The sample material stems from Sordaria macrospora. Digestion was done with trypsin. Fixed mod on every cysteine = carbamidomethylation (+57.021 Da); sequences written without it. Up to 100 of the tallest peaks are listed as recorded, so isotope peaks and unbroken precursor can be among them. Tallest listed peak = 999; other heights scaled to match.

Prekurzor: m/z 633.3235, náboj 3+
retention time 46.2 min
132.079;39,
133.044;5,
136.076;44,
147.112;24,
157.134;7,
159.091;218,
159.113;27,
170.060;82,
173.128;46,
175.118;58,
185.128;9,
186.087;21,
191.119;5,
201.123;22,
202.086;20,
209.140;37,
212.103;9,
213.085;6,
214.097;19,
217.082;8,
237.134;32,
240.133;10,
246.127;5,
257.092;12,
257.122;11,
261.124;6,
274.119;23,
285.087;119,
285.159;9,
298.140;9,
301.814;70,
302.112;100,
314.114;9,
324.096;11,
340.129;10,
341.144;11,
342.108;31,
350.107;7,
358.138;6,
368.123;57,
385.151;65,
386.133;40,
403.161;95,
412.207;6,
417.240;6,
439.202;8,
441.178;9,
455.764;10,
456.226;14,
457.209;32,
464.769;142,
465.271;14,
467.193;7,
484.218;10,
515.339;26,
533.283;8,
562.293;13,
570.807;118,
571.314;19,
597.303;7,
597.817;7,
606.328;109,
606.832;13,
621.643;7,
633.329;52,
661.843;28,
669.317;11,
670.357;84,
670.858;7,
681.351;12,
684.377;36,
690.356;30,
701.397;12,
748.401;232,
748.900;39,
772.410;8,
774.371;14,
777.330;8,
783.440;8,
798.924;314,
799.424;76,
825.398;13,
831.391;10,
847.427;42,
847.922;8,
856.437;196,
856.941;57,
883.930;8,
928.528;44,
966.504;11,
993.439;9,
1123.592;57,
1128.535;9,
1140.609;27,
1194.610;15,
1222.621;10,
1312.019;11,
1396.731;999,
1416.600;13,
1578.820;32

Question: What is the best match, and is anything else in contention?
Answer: WDTVGQAPDQVGEALRR
Estimated probability: 0.99
Other candidates: nothing close

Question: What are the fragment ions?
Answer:
| m/z | ion |
|---|---|
| 157.13 | int. AL-CO |
| 159.09 | imm(W) |
| 173.13 | int. TV-CO |
| 175.12 | y1 |
| 185.13 | int. AL |
| 186.09 | int. GQ |
| 201.12 | int. TV |
| 213.09 | int. PD |
| 217.08 | int. DT |
| 257.12 | int. GQA |
| 274.12 | a2 |
| 302.11 | b2 |
| 341.14 | int. PDQ |
| 385.15 | b3-H2O |
| 403.16 | b3 |
| 455.76 | y8-H2O²⁺ |
| 464.77 | y8²⁺ |
| 465.27 | y8²⁺ M+1 |
| 484.22 | b4-H2O |
| 515.34 | y4 |
| 562.29 | y10-NH3²⁺ |
| 570.81 | y10²⁺ |
| 571.31 | y10²⁺ M+1 |
| 597.82 | y11-NH3²⁺ |
| 606.33 | y11²⁺ |
| 606.83 | y11²⁺ M+1 |
| 661.84 | y12-NH3²⁺ |
| 670.36 | y12²⁺ |
| 670.86 | y12²⁺ M+1 |
| 684.38 | y6-NH3 |
| 690.36 | y13-NH3²⁺ |
| 701.40 | y6 |
| 748.40 | y14²⁺ |
| 748.90 | y14²⁺ M+1 |
| 783.44 | y7-NH3 |
| 798.92 | y15²⁺ |
| 799.42 | y15²⁺ M+1 |
| 847.43 | y16-H2O²⁺ |
| 847.92 | y16-H2O²⁺ M+1 |
| 856.44 | y16²⁺ |
| 856.94 | y16²⁺ M+1 |
| 928.53 | y8 |
| 1123.59 | y10-NH3 |
| 1140.61 | y10 |
| 1194.61 | y11-NH3 |
| 1396.73 | y13 |
| 1578.82 | y15-H2O |

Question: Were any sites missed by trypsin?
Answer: The chain stayed uncut after R16, which makes 1.

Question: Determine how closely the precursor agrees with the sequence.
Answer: Expected m/z 633.3220; deviation +2.3 ppm.

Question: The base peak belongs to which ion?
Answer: The ion y13 gives the peak at m/z 1396.731; it corresponds to the last 13 residues (GQAPDQVGEALRR), charge 1+.

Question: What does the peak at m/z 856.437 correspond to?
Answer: The peak at m/z 856.437 is y16²⁺: the last 16 residues (DTVGQAPDQVGEALRR), charge 2+.